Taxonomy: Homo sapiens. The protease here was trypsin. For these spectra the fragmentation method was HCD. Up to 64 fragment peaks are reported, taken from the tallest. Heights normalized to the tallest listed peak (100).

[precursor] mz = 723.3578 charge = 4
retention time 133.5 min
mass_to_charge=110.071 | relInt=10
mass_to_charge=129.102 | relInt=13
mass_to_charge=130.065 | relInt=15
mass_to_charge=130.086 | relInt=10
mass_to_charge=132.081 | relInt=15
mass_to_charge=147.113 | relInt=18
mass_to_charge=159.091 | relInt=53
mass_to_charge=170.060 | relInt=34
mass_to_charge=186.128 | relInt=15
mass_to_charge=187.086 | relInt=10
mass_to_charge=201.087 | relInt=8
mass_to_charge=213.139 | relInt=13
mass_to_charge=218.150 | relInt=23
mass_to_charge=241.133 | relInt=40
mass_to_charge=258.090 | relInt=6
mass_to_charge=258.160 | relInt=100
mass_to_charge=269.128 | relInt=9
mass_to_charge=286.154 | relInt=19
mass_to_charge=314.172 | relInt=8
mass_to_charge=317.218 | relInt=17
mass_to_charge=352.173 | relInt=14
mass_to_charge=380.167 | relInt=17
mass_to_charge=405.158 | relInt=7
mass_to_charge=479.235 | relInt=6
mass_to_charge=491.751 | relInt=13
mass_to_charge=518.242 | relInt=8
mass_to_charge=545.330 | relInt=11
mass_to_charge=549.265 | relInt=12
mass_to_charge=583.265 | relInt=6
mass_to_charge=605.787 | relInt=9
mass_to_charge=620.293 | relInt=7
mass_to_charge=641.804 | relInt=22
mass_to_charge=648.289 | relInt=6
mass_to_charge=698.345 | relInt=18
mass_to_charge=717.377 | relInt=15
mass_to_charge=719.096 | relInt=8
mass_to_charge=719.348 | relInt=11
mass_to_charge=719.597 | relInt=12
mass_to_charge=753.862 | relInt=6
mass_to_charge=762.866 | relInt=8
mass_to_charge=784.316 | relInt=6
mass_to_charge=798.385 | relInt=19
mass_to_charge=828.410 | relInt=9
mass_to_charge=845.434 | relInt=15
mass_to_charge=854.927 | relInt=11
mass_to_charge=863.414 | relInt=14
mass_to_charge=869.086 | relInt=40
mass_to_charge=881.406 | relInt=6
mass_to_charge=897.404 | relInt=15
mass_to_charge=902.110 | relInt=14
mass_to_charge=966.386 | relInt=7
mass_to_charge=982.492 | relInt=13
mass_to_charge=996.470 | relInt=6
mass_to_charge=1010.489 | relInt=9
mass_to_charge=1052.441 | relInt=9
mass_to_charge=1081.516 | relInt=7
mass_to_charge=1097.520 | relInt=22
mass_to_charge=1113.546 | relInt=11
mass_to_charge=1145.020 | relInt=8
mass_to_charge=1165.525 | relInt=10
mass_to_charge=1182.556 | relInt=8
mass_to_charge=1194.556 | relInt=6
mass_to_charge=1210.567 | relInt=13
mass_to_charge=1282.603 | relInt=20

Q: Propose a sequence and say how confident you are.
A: WVGGQHPC[Carbamidomethyl]FIIAEIGQN[Deamidated]HQGDLDVAK, almost certain

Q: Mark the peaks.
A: 110.071 = imm(H), 129.102 = y1-H2O, 130.086 = y1-NH3, 147.113 = y1, 159.091 = imm(W), 201.087 = int. AE, 218.150 = y2, 258.090 = int. PC[Carbamidomethyl], 258.160 = a2, 286.154 = b2, 314.172 = int. IAE, 317.218 = y3, 380.167 = int. GGQH, 405.158 = int. PC[Carbamidomethyl]F, 491.751 = y9 2+, 518.242 = int. PC[Carbamidomethyl]FI, 545.330 = y5, 549.265 = y10 2+, 583.265 = b10-NH3 2+, 641.804 = y12 2+, 648.289 = b6-NH3, 698.345 = y13 2+, 717.377 = y7, 719.096 = prec-NH3 4+, 719.348 = prec-NH3 4+ iso1, 719.597 = prec-NH3 4+ iso2, 753.862 = y14-H2O 2+, 762.866 = y14 2+, 798.385 = y15 2+, 828.410 = y8-NH3, 845.434 = y8, 854.927 = y16 2+, 869.086 = y24 3+, 902.110 = y25 3+, 982.492 = y9, 1052.441 = b9-NH3, 1097.520 = y10, 1113.546 = y20 2+, 1165.525 = b10-NH3, 1182.556 = b10, 1282.603 = y12

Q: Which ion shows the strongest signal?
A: Peak m/z 258.160 -> a2: the first 2 residues (WV), charge 1+, minus CO.

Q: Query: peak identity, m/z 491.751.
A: The peak at m/z 491.751 belongs to y9 2+, i.e. the last 9 residues (HQGDLDVAK), charge 2+.

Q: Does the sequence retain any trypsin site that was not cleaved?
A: The peptide contains none.

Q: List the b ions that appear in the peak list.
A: b2 and b10.